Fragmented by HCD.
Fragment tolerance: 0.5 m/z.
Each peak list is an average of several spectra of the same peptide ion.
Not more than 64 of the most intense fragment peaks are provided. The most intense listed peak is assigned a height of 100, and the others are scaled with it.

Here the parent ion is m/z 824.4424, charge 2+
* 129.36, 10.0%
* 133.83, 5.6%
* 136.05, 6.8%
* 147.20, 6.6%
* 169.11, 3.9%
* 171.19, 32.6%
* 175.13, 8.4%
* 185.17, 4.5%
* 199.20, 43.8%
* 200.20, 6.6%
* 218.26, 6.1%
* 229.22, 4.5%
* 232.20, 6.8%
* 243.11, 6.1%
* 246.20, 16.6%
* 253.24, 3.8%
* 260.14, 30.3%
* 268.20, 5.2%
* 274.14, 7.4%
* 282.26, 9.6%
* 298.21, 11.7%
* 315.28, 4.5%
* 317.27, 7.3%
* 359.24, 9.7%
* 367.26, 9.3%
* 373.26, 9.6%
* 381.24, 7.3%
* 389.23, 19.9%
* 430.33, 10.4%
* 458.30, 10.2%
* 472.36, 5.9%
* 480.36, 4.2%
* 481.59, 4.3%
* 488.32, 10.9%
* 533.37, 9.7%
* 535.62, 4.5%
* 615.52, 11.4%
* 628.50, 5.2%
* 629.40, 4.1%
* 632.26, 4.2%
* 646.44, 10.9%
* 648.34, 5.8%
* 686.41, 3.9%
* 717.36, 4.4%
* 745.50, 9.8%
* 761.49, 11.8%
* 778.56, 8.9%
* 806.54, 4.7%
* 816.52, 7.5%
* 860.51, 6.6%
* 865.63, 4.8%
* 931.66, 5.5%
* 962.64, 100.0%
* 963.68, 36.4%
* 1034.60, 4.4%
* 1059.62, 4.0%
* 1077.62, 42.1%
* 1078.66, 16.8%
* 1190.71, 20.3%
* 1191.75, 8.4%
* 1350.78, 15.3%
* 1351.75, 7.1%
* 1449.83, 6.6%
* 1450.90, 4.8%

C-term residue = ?
It is lysine (K).

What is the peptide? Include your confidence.
1) VVVC(cam)IDPSYGQIVAK (confidence 99%)

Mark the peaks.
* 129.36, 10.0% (?)
* 133.83, 5.6% (?)
* 136.05, 6.8% (imm(Y))
* 147.20, 6.6% (y1)
* 169.11, 3.9% (?)
* 171.19, 32.6% (a2)
* 175.13, 8.4% (?)
* 185.17, 4.5% (?)
* 199.20, 43.8% (b2)
* 200.20, 6.6% (?)
* 218.26, 6.1% (y2)
* 229.22, 4.5% (?)
* 232.20, 6.8% (?)
* 243.11, 6.1% (?)
* 246.20, 16.6% (?)
* 253.24, 3.8% (?)
* 260.14, 30.3% (?)
* 268.20, 5.2% (?)
* 274.14, 7.4% (?)
* 282.26, 9.6% (?)
* 298.21, 11.7% (b3)
* 315.28, 4.5% (?)
* 317.27, 7.3% (y3)
* 359.24, 9.7% (?)
* 367.26, 9.3% (?)
* 373.26, 9.6% (?)
* 381.24, 7.3% (?)
* 389.23, 19.9% (?)
* 430.33, 10.4% (y4)
* 458.30, 10.2% (b4)
* 472.36, 5.9% (?)
* 480.36, 4.2% (?)
* 481.59, 4.3% (?)
* 488.32, 10.9% (?)
* 533.37, 9.7% (?)
* 535.62, 4.5% (?)
* 615.52, 11.4% (y6)
* 628.50, 5.2% (?)
* 629.40, 4.1% (?)
* 632.26, 4.2% (?)
* 646.44, 10.9% (?)
* 648.34, 5.8% (?)
* 686.41, 3.9% (b6)
* 717.36, 4.4% (?)
* 745.50, 9.8% (?)
* 761.49, 11.8% (y7-NH3)
* 778.56, 8.9% (y7)
* 806.54, 4.7% (?)
* 816.52, 7.5% (?)
* 860.51, 6.6% (?)
* 865.63, 4.8% (y8)
* 931.66, 5.5% (?)
* 962.64, 100.0% (y9)
* 963.68, 36.4% (y9 isotope)
* 1034.60, 4.4% (?)
* 1059.62, 4.0% (y10-H2O)
* 1077.62, 42.1% (y10)
* 1078.66, 16.8% (y10 isotope)
* 1190.71, 20.3% (y11)
* 1191.75, 8.4% (y11 isotope)
* 1350.78, 15.3% (y12)
* 1351.75, 7.1% (y12 isotope)
* 1449.83, 6.6% (y13)
* 1450.90, 4.8% (y13 isotope)